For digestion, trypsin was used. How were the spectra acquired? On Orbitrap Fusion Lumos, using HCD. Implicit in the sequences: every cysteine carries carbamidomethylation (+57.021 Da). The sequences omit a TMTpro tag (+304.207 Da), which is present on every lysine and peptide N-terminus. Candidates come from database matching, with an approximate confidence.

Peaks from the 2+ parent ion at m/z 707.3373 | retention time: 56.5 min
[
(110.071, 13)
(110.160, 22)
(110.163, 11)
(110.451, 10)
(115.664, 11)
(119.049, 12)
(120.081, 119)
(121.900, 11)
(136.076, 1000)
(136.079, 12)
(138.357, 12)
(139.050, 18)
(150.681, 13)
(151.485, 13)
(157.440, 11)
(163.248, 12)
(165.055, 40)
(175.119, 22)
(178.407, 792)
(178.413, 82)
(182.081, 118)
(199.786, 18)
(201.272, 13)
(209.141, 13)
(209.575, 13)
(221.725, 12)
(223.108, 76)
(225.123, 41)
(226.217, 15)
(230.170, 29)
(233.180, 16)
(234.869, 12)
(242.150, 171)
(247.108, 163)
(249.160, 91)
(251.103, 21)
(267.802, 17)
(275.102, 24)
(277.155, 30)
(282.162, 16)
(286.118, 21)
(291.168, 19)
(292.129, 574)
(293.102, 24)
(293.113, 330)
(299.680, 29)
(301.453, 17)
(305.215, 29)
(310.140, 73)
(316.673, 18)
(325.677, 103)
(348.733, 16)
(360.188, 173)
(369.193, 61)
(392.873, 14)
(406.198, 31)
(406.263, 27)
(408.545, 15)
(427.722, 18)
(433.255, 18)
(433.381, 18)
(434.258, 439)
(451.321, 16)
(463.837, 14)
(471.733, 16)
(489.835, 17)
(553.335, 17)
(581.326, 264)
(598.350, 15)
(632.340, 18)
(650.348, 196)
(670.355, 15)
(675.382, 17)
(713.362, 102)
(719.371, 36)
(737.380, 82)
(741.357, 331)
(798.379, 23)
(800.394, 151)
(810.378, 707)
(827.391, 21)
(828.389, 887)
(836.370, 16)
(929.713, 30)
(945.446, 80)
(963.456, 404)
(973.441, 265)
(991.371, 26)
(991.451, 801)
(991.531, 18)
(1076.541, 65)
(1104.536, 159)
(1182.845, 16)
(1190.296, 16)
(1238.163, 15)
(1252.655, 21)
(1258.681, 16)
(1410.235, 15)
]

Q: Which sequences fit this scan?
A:
1. EFCSYLQY (confidence 99%)

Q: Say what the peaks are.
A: {"y1": 182.081, "y2": 310.140, "b1": 434.258, "b2": 581.326, "b3": 741.357, "b4": 828.389, "b5": 991.451, "b6": 1104.536, "y2-H2O": 292.129, "y2-NH3": 293.113, "y3-NH3": 406.198, "b4-H2O": 810.378, "b5-H2O": 973.441, "a1": 406.263, "a2": 553.335, "a3": 713.362, "a4": 800.394, "a5": 963.456, "a6": 1076.541, "internal-SY-CO": 223.108, "internal-LQ": 242.150, "internal-YL-CO": 249.160, "internal-SY": 251.103, "internal-YL": 277.155, "imm F": 120.081, "imm Y": 136.076, "tag ion": 305.215}